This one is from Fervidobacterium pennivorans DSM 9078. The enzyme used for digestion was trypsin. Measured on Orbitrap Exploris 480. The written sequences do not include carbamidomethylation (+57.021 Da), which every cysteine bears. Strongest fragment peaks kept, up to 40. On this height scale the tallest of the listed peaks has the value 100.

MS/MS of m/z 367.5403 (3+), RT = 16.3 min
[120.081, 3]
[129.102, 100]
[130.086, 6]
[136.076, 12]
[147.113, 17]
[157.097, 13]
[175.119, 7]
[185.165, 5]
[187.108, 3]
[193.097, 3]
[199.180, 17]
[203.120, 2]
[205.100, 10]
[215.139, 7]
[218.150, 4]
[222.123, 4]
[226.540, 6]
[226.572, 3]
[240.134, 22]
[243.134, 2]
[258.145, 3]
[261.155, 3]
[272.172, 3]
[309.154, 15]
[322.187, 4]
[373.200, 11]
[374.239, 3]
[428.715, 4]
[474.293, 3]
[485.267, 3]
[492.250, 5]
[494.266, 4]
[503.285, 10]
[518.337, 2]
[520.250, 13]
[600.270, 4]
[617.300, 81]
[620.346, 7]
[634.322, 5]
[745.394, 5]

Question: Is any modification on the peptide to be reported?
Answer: Nope.

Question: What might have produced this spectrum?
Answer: LLEKPGSSNR (near certain)

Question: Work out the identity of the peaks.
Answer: y1 = 175.119 | y5 = 520.250 | y6 = 617.300 | y6^2 = 309.154 | y7 = 745.394 | y7^2 = 373.200 | y9^2 = 494.266 | y6-17 = 600.270 | y8-18^2 = 428.715 | y9-18^2 = 485.267 | a2 = 199.180

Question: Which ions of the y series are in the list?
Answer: y1, y5, y6, y7 and y9.

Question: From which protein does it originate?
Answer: Ribosomal RNA small subunit methyltransferase A (rsmA, H9UAU2), residues 147 to 156.

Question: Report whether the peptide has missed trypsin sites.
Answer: None present.